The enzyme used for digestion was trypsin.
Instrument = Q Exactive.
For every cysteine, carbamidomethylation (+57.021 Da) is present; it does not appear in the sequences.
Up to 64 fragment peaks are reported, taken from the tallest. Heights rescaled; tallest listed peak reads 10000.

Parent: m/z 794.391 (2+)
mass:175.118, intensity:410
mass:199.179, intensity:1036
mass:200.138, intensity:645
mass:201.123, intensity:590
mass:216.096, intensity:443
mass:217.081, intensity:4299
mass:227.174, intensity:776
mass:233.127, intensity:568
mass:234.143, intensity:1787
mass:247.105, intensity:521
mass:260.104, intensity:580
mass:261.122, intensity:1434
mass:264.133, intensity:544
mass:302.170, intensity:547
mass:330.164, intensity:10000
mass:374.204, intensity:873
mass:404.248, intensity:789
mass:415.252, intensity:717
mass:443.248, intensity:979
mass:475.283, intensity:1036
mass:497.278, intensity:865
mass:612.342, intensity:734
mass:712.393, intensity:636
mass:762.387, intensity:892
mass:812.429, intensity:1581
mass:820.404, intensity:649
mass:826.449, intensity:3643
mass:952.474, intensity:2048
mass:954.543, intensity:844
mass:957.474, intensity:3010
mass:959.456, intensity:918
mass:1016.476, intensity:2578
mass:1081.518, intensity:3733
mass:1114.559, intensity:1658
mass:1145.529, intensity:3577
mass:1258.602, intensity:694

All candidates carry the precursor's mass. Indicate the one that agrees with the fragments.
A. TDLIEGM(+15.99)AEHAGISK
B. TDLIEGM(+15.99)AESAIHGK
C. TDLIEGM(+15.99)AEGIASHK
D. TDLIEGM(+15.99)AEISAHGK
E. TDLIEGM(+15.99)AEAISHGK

A = TDLIEGM(+15.99)AEHAGISK.

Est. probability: 99%
Fragment ions: int. LI-CO at 199.179, int. IS at 201.123, b2 at 217.081, int. LI at 227.174, y2 at 234.143, a3 at 302.170, b3 at 330.164, y4 at 404.248, a4 at 415.252, b4 at 443.248, y5 at 475.283, y6 at 612.342, precursor-CH4SO^2 at 762.387, y8 at 812.429, y10-CH4SO at 952.474, y9 at 959.456, y10 at 1016.476, y11-CH4SO at 1081.518, y11 at 1145.529, y12 at 1258.602